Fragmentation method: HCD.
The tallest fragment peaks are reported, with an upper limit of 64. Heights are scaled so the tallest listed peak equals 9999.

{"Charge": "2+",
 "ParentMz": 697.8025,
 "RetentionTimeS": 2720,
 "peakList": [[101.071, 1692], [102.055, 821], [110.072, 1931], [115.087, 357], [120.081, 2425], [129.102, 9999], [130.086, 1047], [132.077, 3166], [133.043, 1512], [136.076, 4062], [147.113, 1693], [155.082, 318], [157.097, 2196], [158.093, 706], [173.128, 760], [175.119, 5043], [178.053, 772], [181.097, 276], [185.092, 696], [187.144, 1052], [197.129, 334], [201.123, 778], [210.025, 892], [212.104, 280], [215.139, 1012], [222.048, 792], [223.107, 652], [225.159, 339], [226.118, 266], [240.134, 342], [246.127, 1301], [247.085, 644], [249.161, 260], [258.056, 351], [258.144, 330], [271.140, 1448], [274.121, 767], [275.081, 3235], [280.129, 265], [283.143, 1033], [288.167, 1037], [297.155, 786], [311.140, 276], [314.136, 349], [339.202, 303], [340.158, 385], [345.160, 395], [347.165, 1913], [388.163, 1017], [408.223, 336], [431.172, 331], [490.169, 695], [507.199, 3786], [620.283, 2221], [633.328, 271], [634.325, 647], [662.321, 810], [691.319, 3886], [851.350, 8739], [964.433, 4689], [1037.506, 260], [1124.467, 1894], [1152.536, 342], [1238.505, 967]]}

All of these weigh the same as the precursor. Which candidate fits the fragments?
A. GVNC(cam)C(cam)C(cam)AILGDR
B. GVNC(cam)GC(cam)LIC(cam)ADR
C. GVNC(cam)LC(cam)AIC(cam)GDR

Candidate C: GVNC(cam)LC(cam)AIC(cam)GDR. Tally of matched b and y ions: 8 for A, 7 for B and 12 for C.

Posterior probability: 0.99
Ion assignments: 129.102 (a2); 133.043 (Imm-C(cam)); 157.097 (b2); 158.093 (y1-NH3); 175.119 (y1); 246.127 (internal C(cam)L-CO); 247.085 (internal NC(cam)-CO); 271.140 (b3); 274.121 (internal C(cam)L); 275.081 (internal NC(cam)); 345.160 (internal LC(cam)A); 347.165 (y3); 388.163 (internal NC(cam)L); 431.172 (b4); 490.169 (y4-NH3); 507.199 (y4); 620.283 (y5); 691.319 (y6); 851.350 (y7); 964.433 (y8); 1124.467 (y9); 1238.505 (y10)